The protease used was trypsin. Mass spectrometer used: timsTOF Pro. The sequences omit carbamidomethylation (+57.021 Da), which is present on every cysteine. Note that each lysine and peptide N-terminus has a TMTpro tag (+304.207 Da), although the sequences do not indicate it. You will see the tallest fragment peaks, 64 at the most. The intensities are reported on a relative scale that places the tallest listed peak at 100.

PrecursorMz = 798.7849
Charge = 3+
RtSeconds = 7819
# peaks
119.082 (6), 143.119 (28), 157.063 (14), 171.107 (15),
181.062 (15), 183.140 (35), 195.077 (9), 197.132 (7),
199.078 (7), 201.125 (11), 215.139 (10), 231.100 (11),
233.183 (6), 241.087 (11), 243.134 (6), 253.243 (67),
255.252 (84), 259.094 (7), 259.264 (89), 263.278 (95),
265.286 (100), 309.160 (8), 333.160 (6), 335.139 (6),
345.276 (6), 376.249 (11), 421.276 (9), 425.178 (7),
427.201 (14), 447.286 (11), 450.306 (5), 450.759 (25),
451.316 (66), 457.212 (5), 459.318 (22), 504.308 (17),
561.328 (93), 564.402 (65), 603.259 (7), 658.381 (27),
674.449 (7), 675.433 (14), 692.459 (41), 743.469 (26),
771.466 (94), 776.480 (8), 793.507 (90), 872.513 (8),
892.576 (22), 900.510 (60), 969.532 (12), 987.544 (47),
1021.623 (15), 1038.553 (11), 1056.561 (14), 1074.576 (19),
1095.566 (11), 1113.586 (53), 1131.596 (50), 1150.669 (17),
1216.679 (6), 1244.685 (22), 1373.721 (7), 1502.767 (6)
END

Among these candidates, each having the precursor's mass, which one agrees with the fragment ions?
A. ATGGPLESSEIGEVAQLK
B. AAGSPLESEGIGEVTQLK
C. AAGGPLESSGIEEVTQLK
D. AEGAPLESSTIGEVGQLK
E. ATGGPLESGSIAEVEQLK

The answer is C.

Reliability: 99%
Marked peaks: 215.139 (int. LE-CO) | 243.134 (int. LE) | 259.094 (int. EE) | 376.249 (b1) | 447.286 (b2) | 451.316 (y1) | 504.308 (b3) | 561.328 (b4) | 564.402 (y2) | 658.381 (b5) | 674.449 (y3-H2O) | 675.433 (y3-NH3) | 692.459 (y3) | 743.469 (a6) | 771.466 (b6) | 776.480 (y4-NH3) | 793.507 (y4) | 872.513 (a7) | 892.576 (y5) | 900.510 (b7) | 969.532 (b8-H2O) | 987.544 (b8) | 1021.623 (y6) | 1056.561 (b9-H2O) | 1074.576 (b9) | 1113.586 (b10-H2O) | 1131.596 (b10) | 1150.669 (y7) | 1216.679 (a11) | 1244.685 (b11) | 1373.721 (b12) | 1502.767 (b13)